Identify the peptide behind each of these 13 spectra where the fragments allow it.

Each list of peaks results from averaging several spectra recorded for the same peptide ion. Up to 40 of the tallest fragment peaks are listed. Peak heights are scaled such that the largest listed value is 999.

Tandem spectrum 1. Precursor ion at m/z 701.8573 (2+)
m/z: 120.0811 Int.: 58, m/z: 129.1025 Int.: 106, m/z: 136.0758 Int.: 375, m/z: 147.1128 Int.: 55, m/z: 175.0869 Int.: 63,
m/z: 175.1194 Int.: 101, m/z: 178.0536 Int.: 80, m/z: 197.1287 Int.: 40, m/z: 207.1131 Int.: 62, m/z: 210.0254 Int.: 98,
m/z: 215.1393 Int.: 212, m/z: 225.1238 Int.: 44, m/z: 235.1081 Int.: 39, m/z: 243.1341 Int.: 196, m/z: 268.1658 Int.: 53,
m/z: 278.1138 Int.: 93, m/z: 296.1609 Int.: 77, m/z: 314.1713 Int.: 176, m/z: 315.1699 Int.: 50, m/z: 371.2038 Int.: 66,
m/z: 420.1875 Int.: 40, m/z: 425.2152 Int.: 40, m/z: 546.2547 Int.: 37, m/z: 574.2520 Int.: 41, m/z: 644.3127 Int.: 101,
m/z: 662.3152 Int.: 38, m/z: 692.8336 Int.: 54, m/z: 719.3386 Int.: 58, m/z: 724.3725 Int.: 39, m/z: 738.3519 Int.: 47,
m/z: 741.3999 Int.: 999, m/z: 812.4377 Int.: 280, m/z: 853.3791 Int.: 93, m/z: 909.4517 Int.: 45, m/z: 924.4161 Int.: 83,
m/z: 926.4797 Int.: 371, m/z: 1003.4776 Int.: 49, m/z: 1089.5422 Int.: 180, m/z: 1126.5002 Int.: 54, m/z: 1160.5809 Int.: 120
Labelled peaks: 175.1194 [y1 +R], 741.3999 [y7], 371.2038 [y7++], 812.4377 [y8 +A], 926.4797 [y9 +N], 1089.5422 [y10 +Y], 1160.5809 [y11 +A], 243.1341 [b2 +EL], 314.1713 [b3 +A], 662.3152 [b6 +YNA], 724.3725 [y7-NH3], 909.4517 [y9-NH3], 225.1238 [b2-H2O], 296.1609 [b3-H2O], 574.2520 [b5-NH3], 215.1393 [a2], 207.1131 [int. AY-CO], 235.1081 [int. AY], 278.1138 [int. YN], 420.1875 [int. AYNA], 136.0758 [immonium Y], 315.1699 [b3 iso1]
Candidates, best first: {"ELAYNAPGNQGLR": "confident, 99%"}
Modified residues: none; Elemental formula: C60H95N19O20; Protein: Poly-beta-1,6-N-acetyl-D-glucosamine export protein (pgaA, P69434); Protein positions: 426-438

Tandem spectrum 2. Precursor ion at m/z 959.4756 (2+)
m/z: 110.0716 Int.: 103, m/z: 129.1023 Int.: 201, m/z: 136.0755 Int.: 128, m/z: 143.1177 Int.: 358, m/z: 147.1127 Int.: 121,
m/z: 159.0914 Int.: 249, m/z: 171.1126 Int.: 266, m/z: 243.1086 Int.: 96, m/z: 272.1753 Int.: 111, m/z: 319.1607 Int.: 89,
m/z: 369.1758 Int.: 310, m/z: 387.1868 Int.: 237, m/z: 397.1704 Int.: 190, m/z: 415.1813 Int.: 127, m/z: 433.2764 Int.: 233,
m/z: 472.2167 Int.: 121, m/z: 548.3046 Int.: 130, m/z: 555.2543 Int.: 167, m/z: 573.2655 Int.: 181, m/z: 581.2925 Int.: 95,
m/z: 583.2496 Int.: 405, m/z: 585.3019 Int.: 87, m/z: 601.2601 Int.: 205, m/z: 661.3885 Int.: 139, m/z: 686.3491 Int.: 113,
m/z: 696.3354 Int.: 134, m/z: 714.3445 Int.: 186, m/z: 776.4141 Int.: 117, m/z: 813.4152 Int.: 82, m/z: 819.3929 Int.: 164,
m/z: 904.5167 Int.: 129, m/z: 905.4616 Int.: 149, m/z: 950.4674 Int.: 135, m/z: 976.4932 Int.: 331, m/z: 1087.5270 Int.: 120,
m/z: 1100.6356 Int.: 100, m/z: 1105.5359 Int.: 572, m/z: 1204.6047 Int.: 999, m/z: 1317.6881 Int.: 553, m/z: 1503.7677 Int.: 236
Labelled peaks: 147.1127 [y1 +K], 433.2764 [y4 +TGK], 548.3046 [y5 +D], 661.3885 [y6 +I], 776.4141 [y7 +D], 905.4616 [y8 +E], 976.4932 [y9 +A], 1105.5359 [y10 +E], 1204.6047 [y11 +V], 1317.6881 [y12 +I], 1503.7677 [y13 +W], 415.1813 [b4], 601.2601 [b5 +W], 714.3445 [b6 +I], 813.4152 [b7 +V], 129.1023 [y1-H2O], 1087.5270 [y10-H2O], 397.1704 [b4-H2O], 583.2496 [b5-H2O], 696.3354 [b6-H2O], 387.1868 [a4], 573.2655 [a5], 686.3491 [a6], 950.4674 [parent-H2O++], 143.1177 [int. GL-CO], 171.1126 [int. GL], 472.2167 [int. N[Deamidated]GLW], 159.0914 [immonium W]
Candidates, best first: {"EN[Deamidated]GLWIVEAEDIDTGKK": "confident, 99%"}
Modified residues: deamidation on N2; Elemental formula: C84H132N20O31; Protein: Aerobic glycerol-3-phosphate dehydrogenase (glpD, P13035); Protein positions: 178-194

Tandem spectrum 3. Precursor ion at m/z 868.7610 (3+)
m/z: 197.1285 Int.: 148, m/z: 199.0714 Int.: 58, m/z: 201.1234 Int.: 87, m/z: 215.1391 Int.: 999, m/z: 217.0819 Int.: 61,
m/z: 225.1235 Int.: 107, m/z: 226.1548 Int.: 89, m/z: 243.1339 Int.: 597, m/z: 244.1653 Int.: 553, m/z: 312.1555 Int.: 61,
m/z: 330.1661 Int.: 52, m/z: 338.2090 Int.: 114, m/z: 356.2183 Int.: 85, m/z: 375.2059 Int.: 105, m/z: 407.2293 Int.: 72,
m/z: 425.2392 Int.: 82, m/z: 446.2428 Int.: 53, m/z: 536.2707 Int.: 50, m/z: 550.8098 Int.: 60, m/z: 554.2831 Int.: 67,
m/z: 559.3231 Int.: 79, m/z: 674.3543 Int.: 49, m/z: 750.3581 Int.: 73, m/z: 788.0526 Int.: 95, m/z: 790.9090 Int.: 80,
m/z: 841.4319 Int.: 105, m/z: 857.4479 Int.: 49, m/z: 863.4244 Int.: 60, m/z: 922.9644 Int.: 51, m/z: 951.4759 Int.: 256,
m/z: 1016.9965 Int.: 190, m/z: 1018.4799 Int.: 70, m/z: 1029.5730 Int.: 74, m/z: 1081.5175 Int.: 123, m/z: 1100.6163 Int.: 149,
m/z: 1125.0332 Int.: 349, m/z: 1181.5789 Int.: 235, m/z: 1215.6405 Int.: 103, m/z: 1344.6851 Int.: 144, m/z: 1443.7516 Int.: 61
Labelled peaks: 244.1653 [y2 +PK], 375.2059 [y3 +M], 446.2428 [y4 +A], 559.3231 [y5 +I], 674.3543 [y6 +D], 1029.5730 [y10], 1100.6163 [y11 +A], 550.8098 [y11++], 1215.6405 [y12 +N[Deamidated]], 1344.6851 [y13 +E], 1443.7516 [y14 +V], 790.9090 [y15++ +H], 841.4319 [y16++ +T], 922.9644 [y17++ +Y], 951.4759 [y18++ +G], 1016.9965 [y19++ +M], 1081.5175 [y20++ +E], 1125.0332 [y21++ +S], 750.3581 [y21+++], 1181.5789 [y22++ +L], 788.0526 [y22+++], 243.1339 [b2 +EI], 356.2183 [b3 +L], 226.1548 [y2-H2O], 225.1235 [b2-H2O], 338.2090 [b3-H2O], 425.2392 [b4-H2O], 554.2831 [b5-H2O], 215.1391 [a2], 199.0714 [int. SE-H2O], 201.1234 [int. LS], 217.0819 [int. SE], 312.1555 [int. LSE-H2O], 330.1661 [int. LSE]
Candidates, best first: {"EILSEMGYTHVEN[Deamidated]AGGLKDIAMPK": "confident, 99%"}
Modified residues: deamidation on N13; Elemental formula: C113H182N28O38S2; Protein: Thiosulfate sulfurtransferase PspE (pspE, P23857); Protein positions: 78-101

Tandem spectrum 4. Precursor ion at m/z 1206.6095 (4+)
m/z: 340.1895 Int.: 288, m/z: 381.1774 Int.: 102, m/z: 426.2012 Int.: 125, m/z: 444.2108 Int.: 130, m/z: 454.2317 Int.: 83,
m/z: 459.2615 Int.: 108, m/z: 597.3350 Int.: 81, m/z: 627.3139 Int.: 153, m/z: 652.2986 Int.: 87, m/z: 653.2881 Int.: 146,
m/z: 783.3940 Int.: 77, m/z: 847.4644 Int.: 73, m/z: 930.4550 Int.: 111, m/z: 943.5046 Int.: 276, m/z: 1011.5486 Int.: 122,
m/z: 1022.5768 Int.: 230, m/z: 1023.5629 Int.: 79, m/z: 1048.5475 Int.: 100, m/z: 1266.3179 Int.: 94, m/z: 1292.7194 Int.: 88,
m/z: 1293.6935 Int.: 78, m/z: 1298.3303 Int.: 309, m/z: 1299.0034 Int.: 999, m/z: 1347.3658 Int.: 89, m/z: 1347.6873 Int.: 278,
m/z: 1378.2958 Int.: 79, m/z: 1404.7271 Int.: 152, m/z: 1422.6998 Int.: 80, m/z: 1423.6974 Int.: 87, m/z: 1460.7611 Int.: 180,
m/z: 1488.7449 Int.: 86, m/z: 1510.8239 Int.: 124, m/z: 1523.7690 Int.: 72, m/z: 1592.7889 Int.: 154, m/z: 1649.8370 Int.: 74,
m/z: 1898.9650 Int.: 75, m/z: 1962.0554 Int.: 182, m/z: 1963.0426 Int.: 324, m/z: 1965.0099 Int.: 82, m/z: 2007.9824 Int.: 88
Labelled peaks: 1488.7449 [y27++], 1592.7889 [y29++ +HA], 1898.9650 [y35++], 1266.3179 [y35+++], 1347.6873 [y37+++ +FP], 1460.7611 [y40+++ +PEL], 444.2108 [b4], 783.3940 [b7 +PEL], 930.4550 [b8 +F], 1298.3303 [b36+++], 426.2012 [b4-H2O], 652.2986 [b6-H2O], 653.2881 [b6-NH3], 340.1895 [int. PEL], 454.2317 [int. LNPE], 597.3350 [int. PPSTTL]
Candidates, best first: {"ESLNPELFPPSTTLLHAESFGAAVEALDIRPDN[Deamidated]FVLIATNNQDR": "doubtful, 20%", "ESLNPELFPPSTTLLHAESFGAAVEALDIRPDNFVLIATNN[Deamidated]QDR": "doubtful, 20%", "ESLNPELFPPSTTLLHAESFGAAVEALDIRPDNFVLIATN[Deamidated]NQDR": "doubtful, 15%"}
Positional isomers that this scan does not fully resolve.

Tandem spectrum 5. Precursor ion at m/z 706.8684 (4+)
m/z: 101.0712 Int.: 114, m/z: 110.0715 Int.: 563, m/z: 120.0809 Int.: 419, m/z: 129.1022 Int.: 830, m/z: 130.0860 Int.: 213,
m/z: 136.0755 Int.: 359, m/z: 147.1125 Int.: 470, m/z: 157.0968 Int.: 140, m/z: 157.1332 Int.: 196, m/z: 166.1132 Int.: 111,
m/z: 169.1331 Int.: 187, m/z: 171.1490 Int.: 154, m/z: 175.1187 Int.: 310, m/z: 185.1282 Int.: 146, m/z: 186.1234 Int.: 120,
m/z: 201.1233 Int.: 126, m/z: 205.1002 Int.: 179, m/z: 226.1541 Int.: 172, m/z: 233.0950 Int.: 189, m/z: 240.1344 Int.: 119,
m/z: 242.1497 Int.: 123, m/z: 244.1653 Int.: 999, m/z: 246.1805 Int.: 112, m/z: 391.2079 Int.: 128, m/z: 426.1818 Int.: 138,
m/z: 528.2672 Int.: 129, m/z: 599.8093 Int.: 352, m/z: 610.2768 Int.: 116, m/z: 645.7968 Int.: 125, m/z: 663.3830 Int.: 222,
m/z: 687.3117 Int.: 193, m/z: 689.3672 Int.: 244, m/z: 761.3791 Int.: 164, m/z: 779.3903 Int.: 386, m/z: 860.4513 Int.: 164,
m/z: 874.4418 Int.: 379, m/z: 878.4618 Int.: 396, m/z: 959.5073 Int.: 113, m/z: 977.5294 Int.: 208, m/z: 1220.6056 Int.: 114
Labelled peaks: 147.1125 [y1 +K], 244.1653 [y2 +P], 779.3903 [b7], 878.4618 [b8 +V], 977.5294 [b9 +V], 129.1022 [y1-H2O], 130.0860 [y1-NH3], 226.1541 [y2-H2O], 240.1344 [b2-H2O], 761.3791 [b7-H2O], 860.4513 [b8-H2O], 157.0968 [int. VG], 186.1234 [int. KG], 201.1233 [int. SL], 391.2079 [int. PVGH], 528.2672 [int. PVGHH], 110.0715 [immonium H], 120.0809 [immonium F], 136.0755 [immonium Y]
Candidates, best first: {"EKGYTSLVVVPVGHHSVEDFN[Deamidated]ATLPK": "tentative, 60%"}

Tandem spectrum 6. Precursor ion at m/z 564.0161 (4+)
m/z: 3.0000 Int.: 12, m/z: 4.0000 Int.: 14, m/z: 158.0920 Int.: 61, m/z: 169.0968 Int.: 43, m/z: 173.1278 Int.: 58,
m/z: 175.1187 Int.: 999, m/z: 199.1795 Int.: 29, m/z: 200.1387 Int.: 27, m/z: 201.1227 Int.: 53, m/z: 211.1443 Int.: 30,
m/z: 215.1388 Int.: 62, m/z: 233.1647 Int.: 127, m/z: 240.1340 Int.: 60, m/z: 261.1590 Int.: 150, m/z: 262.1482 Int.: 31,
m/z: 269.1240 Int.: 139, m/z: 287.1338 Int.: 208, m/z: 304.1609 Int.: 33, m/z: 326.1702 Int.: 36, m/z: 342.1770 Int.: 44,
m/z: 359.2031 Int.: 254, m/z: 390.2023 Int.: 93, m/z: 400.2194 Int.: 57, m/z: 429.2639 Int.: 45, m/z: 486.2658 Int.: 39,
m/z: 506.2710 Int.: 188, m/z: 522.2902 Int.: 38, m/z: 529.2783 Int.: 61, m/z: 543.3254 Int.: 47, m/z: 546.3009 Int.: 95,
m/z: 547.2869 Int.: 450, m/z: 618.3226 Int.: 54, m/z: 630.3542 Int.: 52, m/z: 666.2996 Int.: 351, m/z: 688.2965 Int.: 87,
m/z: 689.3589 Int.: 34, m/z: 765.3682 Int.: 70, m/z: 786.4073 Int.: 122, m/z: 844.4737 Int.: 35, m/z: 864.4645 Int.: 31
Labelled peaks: 175.1187 [y1 +R], 262.1482 [y2 +S], 359.2031 [y3 +P], 506.2710 [y4 +F], 666.2996 [y5 +C[Carbamidomethyl]], 765.3682 [y6 +V], 688.2965 [b11++], 158.0920 [y1-NH3], 342.1770 [y3-NH3], 240.1340 [b2-H2O], 173.1278 [int. IS-CO], 201.1227 [int. IS]
Candidates, best first: {"EKIDHC[Carbamidomethyl]YNISDIVC[Carbamidomethyl]FPSR": "fairly confident, 90%"}
Modified residues: carbamidomethylation on C6 and carbamidomethylation on C14; Elemental formula: C97H149N27O31S2; Protein: Putative glycosyltransferase WbbK (wbbK, P37751); Protein positions: 265-282

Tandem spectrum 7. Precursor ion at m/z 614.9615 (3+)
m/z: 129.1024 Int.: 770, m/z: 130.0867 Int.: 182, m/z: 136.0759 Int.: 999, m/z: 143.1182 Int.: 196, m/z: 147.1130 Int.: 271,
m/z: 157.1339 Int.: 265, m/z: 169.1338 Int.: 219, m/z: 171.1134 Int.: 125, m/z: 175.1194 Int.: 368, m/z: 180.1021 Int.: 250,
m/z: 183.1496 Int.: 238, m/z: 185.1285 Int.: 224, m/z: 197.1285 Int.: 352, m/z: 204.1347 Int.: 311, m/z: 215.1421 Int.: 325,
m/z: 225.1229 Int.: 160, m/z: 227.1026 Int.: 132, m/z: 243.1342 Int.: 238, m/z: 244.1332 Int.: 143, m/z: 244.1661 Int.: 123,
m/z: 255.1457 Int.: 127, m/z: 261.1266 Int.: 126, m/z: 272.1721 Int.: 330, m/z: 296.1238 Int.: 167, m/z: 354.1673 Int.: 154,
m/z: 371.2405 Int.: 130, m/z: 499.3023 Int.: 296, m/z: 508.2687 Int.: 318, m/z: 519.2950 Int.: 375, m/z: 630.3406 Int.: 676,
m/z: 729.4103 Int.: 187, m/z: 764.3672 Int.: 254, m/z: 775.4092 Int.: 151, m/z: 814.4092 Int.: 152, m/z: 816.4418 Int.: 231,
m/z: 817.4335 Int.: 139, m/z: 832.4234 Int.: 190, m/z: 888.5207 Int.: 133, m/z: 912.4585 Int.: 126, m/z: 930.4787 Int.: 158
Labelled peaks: 147.1130 [y1 +K], 204.1347 [y2 +G], 764.3672 [y13++], 129.1024 [y1-H2O], 130.0867 [y1-NH3], 508.2687 [b5-H2O]
Candidates, best first: {"ESVPLEHHMFGMMLGK": "tentative, 60%"}

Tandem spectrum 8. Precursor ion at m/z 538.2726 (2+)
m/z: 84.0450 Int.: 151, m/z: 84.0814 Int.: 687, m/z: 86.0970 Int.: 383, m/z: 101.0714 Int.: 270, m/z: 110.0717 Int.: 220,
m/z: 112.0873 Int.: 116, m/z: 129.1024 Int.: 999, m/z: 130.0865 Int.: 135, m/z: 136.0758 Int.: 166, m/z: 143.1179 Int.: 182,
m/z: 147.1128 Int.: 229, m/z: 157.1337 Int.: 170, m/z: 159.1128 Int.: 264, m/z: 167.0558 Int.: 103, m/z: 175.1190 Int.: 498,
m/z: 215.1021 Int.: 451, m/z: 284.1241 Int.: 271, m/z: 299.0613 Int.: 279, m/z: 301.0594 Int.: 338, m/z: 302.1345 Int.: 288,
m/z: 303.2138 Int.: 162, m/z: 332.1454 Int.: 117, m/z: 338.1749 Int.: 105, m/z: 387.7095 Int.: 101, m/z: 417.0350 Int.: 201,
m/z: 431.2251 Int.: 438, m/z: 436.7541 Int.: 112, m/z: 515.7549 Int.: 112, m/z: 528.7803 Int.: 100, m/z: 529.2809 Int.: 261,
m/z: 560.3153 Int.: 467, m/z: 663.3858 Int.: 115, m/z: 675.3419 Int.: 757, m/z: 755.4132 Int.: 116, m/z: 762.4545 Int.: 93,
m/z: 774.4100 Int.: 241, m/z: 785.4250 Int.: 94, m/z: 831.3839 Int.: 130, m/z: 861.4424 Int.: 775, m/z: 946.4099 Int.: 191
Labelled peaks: 175.1190 [y1 +R], 303.2138 [y2 +K], 560.3153 [y5 +GAE], 675.3419 [y6 +D], 338.1749 [y6++], 774.4100 [y7 +V], 387.7095 [y7++], 861.4424 [y8 +S], 431.2251 [y8++], 215.1021 [b2 +DV], 302.1345 [b3 +S], 284.1241 [b3-H2O], 84.0450 [immonium E-H2O], 84.0814 [immonium K-NH3], 112.0873 [immonium R-NH3]
Candidates, best first: {"DVSVDGAEKR": "confident, 99%"}
Modified residues: none; Elemental formula: C43H74N14O18; Protein: Uncharacterized protein YbhP (ybhP, P0AAW1); Protein positions: 111-120

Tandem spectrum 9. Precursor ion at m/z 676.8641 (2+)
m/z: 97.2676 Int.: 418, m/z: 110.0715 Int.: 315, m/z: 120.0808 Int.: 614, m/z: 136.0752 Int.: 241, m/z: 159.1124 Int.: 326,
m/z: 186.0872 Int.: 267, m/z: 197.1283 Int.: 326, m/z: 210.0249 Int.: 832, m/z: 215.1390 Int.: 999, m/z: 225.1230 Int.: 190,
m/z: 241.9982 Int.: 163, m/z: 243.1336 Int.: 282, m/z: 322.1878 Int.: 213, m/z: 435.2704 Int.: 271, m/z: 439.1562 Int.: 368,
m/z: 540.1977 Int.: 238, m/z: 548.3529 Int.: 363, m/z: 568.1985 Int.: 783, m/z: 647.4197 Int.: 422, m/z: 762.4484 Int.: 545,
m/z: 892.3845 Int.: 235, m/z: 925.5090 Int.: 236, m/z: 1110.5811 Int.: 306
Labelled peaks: 322.1878 [y2 +RF], 435.2704 [y3 +L], 548.3529 [y4 +I], 647.4197 [y5 +V], 762.4484 [y6 +D], 925.5090 [y7 +Y], 1110.5811 [y9 +AN], 243.1336 [b2 +EL], 225.1230 [b2-H2O], 215.1390 [a2], 186.0872 [int. AN], 120.0808 [immonium F], 136.0752 [immonium Y]
Candidates, best first: {"ELANYDVILRF": "confident, 99%"}
Modified residues: none; Elemental formula: C63H97N15O18; Protein: Protein TusC (tusC, P45531); Protein positions: 109-119

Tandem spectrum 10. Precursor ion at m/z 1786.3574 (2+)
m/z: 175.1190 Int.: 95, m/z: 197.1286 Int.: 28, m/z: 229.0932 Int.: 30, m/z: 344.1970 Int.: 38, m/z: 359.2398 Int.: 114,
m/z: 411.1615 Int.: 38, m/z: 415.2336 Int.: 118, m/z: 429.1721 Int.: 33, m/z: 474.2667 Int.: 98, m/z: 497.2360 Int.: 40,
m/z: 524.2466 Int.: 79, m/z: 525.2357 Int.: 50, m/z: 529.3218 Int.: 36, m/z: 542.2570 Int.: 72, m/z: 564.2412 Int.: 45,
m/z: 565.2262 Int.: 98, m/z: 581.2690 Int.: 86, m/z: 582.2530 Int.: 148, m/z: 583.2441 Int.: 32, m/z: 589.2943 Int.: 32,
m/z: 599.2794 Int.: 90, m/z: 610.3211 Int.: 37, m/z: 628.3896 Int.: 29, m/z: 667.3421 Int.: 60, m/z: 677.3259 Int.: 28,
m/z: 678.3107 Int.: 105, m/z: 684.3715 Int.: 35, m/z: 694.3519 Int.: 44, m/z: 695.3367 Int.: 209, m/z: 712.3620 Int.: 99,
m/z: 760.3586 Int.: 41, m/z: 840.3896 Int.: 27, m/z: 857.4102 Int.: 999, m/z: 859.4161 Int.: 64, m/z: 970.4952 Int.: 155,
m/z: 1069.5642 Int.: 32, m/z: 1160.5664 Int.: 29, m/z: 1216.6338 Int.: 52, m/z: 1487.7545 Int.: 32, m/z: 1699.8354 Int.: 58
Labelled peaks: 175.1190 [y1 +R], 359.2398 [y3 +AI], 474.2667 [y4 +D], 589.2943 [y5 +D], 760.3586 [y7 +GN], 857.4102 [y8 +P], 970.4952 [y9 +I], 1069.5642 [y10 +V], 1216.6338 [y11 +F], 1487.7545 [y14 +GVD], 1699.8354 [y16 +PD], 840.3896 [y8-NH3], 525.2357 [b5-H2O], 582.2530 [b6-H2O], 695.3367 [b7-H2O], 197.1286 [int. PV], 344.1970 [int. PVF], 415.2336 [int. PVFA]
Candidates, best first: {"EAN[Deamidated]NLGIPVFAIVDTN[Deamidated]SDPDGVDFVIPGNDDAIR": "tentative, 45%", "EANN[Deamidated]LGIPVFAIVDTN[Deamidated]SDPDGVDFVIPGNDDAIR": "tentative, 45%"}
Positional isomers that this scan does not fully resolve.
Protein: Small ribosomal subunit protein uS2 (rpsB, P0A7V0); Protein positions: 175-208

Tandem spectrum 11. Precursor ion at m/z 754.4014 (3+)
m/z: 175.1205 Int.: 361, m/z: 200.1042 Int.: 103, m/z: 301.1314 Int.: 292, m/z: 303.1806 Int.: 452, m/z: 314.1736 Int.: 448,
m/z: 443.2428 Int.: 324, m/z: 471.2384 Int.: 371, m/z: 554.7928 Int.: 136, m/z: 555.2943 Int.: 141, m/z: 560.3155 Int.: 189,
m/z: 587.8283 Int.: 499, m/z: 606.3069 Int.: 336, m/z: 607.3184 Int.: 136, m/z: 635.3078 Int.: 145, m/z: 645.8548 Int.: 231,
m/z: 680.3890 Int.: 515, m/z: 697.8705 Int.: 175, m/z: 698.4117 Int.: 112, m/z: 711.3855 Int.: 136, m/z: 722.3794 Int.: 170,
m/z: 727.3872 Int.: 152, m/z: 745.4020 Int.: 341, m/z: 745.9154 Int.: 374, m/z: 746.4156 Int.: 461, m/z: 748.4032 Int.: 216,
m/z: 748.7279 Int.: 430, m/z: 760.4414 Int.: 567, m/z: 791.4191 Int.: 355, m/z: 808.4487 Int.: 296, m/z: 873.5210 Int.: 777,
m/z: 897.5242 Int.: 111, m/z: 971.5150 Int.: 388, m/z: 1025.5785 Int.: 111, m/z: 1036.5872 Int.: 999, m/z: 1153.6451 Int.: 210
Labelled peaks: 175.1205 [y1 +R], 680.3890 [y6], 808.4487 [y7 +Q], 971.5150 [y8 +Y], 554.7928 [y9++ +H], 711.3855 [y18+++], 897.5242 [b8], 1025.5785 [b9 +Q], 1153.6451 [b10 +Q], 645.8548 [b11++ +H], 727.3872 [b12++ +Y], 791.4191 [b13++ +Q], 748.4032 [parent-H2O+++], 748.7279 [parent-NH3+++], 555.2943 [y9++ iso1]
Candidates, best first: {"ERVLSIAQQQHYQPSIHAR": "fairly confident, 90%"}
Modified residues: none; Elemental formula: C98H157N33O29

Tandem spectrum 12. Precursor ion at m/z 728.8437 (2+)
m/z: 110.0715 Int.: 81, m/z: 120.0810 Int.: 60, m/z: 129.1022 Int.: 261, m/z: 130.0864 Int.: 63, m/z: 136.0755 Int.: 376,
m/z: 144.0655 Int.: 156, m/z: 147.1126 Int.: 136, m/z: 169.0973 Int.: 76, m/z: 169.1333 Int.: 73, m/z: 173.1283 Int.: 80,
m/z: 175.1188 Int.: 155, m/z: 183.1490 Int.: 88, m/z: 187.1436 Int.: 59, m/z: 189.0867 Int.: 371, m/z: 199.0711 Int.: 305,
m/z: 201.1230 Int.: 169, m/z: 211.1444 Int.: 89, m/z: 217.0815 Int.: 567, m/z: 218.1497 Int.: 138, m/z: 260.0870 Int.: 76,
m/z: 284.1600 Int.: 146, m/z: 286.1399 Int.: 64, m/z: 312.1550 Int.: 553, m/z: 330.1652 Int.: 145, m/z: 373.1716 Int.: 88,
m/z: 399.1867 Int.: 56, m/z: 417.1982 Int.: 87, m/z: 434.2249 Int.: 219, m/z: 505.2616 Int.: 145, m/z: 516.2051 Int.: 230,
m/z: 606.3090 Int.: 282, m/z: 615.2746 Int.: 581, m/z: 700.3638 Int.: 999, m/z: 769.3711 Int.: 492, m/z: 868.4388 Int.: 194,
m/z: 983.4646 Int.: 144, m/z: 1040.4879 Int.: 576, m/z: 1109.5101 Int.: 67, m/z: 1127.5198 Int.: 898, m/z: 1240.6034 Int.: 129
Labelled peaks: 147.1126 [y1 +K], 218.1497 [y2 +A], 434.2249 [y4 +SE], 505.2616 [y5 +A], 606.3090 [y6 +T], 769.3711 [y7 +Y], 868.4388 [y8 +V], 983.4646 [y9 +D], 1040.4879 [y10 +G], 1127.5198 [y11 +S], 1240.6034 [y12 +L], 217.0815 [b2 +DT], 330.1652 [b3 +L], 417.1982 [b4 +S], 129.1022 [y1-H2O], 130.0864 [y1-NH3], 201.1230 [y2-NH3], 1109.5101 [y11-H2O], 199.0711 [b2-H2O], 312.1550 [b3-H2O], 399.1867 [b4-H2O], 189.0867 [a2], 260.0870 [int. SGD], 373.1716 [int. LSGD], 136.0755 [immonium Y]
Candidates, best first: {"DTLSGDVYTASEAK": "confident, 99%"}
Modified residues: none; Elemental formula: C61H97N15O26; Protein: Outer membrane lipoprotein SlyB (slyB, P0A905); Protein positions: 22-35

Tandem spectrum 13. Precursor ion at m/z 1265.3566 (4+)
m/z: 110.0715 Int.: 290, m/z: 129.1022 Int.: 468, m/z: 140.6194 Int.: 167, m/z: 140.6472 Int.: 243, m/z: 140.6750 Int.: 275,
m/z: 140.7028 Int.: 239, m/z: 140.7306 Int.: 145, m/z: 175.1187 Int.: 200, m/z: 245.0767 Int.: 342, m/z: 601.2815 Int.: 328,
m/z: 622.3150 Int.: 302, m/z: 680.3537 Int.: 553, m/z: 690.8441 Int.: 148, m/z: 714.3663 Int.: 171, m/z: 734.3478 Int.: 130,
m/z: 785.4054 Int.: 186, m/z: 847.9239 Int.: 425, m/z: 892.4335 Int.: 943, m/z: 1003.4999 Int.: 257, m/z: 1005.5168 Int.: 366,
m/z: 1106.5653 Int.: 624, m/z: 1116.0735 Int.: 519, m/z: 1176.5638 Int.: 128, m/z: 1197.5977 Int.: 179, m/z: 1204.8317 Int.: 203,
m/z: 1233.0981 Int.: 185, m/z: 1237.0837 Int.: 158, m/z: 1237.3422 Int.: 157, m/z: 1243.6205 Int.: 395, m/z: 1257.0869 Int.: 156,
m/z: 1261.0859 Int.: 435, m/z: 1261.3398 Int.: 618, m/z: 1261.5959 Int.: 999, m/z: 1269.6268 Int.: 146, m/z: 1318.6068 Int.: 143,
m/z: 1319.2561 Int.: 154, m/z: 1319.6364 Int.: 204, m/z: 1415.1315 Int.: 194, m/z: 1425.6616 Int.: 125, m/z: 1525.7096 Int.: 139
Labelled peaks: 175.1187 [y1 +R], 680.3537 [y5], 892.4335 [y7 +PD], 1005.5168 [y8 +L], 1106.5653 [y9 +T], 1243.6205 [y10 +H], 622.3150 [y10++], 690.8441 [y11++ +H], 847.9239 [y14++ +VNT], 1003.4999 [y17++ +PVD], 1116.0735 [y19++ +PK], 1197.5977 [y20++ +Y], 1269.6268 [b12-H2O], 110.0715 [immonium H]
Candidates, best first: {"E[Glu->pyro-Glu]LKDLAC[Carbamidomethyl]LGFSADLVM[Oxidation]Q[Deamidated]SFC[Carbamidomethyl]HTAAYPKPVDVNTHHTLPDFIMNR": "fairly confident, 90%"}
Modified residues: cyclisation to pyroglutamate on E1, carbamidomethylation on C7, oxidation on M16, deamidation on Q17 and carbamidomethylation on C20; Elemental formula: C224H341N59O67S4; Protein: Aconitate hydratase B (acnB, P36683); Protein positions: 424-467

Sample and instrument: Sample species: Escherichia coli. Acquired with HCD fragmentation.